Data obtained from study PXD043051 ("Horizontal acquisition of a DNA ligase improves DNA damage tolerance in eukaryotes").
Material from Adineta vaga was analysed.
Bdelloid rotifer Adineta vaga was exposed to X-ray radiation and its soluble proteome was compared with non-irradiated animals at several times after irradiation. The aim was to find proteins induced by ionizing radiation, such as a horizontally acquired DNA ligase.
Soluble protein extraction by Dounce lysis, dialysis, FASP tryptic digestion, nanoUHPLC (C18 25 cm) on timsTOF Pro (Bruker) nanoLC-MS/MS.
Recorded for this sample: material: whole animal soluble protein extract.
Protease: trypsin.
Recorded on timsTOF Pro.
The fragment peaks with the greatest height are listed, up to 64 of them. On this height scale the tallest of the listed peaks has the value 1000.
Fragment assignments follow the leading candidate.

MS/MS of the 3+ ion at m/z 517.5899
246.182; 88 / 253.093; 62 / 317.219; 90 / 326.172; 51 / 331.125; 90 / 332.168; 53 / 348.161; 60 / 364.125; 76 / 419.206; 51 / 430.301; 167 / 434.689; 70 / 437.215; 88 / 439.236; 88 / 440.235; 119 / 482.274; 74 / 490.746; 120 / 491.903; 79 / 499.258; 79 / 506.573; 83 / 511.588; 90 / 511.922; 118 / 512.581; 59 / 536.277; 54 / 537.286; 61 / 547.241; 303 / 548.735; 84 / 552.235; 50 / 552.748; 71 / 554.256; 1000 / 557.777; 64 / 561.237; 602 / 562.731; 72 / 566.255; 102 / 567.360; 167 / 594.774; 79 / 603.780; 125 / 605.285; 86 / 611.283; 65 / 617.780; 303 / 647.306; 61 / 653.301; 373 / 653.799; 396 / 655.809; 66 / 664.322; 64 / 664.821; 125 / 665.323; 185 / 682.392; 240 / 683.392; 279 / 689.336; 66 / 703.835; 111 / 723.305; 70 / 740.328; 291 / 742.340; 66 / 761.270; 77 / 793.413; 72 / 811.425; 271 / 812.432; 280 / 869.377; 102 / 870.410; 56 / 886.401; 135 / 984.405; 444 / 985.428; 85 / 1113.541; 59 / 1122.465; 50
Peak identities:
* 246.182 = y2 +VK
* 317.219 = y3 +A
* 430.301 = y4 +L
* 567.360 = y5 +H
* 682.392 = y6 +D
* 811.425 = y7 +E
* 499.258 = y8^2+ +W
* 554.256 = b5
* 740.328 = b6 +W
* 869.377 = b7 +E
* 984.405 = b8 +D
* 561.237 = b9^2+ +H
* 617.780 = b10^2+ +L
* 653.301 = b11^2+ +A
* 793.413 = y7-H2O
* 490.746 = y8-NH3^2+
* 326.172 = b3-NH3
* 439.236 = b4-H2O
* 723.305 = b6-NH3
* 552.235 = b9-H2O^2+
* 511.588 = parent-H2O^3+
* 511.922 = parent-NH3^3+
* 253.093 = internal DH
* 437.215 = internal DHLA
* 653.799 = b11^2+ iso1
* 812.432 = y7 iso1
Interpretation: QLTND(-18.01)WEDHLAVK (confidence 0.70); or QLT(-18.01)NDWEDHLAVK (confidence 0.15)
The fragments leave the site open.